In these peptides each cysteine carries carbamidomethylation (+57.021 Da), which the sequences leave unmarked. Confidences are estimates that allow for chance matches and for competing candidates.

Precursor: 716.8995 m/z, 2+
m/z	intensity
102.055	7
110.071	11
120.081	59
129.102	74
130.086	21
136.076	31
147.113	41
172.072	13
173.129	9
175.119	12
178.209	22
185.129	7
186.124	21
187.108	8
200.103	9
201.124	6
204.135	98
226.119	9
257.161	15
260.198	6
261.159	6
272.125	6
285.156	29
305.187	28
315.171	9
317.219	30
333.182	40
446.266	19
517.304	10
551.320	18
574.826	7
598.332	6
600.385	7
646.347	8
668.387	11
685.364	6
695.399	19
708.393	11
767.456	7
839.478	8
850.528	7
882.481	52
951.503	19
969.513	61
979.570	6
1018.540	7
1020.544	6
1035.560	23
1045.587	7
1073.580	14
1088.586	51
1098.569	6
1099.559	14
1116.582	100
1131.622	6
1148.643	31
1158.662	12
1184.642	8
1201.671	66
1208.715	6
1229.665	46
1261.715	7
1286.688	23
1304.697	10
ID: no peptide assigned
Neutral mass: 1431.784 Da

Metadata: Sample source (organism): Borreliella burgdorferi. The sample: run type: fraction series; strain: B31-5A4; extract: total proteome, high pH reversed-phase fractionation; fraction: fraction 9.